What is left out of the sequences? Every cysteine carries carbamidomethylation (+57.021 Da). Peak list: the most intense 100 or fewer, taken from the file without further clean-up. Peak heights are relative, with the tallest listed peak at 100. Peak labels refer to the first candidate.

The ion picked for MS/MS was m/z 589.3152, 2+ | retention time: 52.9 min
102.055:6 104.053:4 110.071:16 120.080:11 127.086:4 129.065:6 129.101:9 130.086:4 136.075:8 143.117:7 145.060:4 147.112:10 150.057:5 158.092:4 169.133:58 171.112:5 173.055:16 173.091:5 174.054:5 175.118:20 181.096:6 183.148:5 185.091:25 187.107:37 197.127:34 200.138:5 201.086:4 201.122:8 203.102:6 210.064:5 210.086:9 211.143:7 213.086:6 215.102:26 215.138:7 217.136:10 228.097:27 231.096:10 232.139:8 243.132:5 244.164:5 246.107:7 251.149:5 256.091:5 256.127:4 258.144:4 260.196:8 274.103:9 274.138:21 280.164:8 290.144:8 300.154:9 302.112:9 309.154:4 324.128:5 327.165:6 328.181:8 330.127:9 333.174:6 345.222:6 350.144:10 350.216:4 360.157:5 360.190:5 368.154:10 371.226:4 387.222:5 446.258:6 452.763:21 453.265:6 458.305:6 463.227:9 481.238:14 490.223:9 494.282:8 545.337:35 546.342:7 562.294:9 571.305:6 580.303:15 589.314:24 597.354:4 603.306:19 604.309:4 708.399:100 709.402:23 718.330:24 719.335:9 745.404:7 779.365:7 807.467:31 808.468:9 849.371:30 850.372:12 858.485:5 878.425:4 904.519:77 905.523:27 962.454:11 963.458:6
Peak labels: 708.399 [y6], 904.519 [y8], 545.337 [y5], 807.467 [y7], 905.523 [y8 13C], 589.314 [precursor++], 709.402 [y6 13C], 452.763 [y8++], 175.118 [y1], 173.055 [b2], 580.303 [precursor-H2O++], 274.103 [b3], 808.468 [y7 13C], 136.075 [immonium Y], 232.139 [y2], 494.282 [y9-H2O++], 246.107 [a3], 546.342 [y5 13C], 453.265 [y8++ 13C], 458.305 [y4], 345.222 [y3], 256.091 [b3-H2O], 360.190 [internal PVY], 145.060 [a2], 158.092 [y1-NH3], 371.226 [internal SILG], 256.127 [internal GTP]
ID: DGTPVYSILGR (99%)
Precursor mass error: +1.7 ppm
Intensity explained: 40%
Bond coverage: 9 of 10
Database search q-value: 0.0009
From protein: Outer dense fiber protein 3-like (LOC116299420, A0A6P8ID52)
Neutral mass: 1176.616 Da
Residues whose order the peaks leave open: D1-G2

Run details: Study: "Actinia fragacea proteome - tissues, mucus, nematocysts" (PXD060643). The biological material was derived from Actinia fragacea. The sample was digested using trypsin. Source instrument: Q Exactive HF.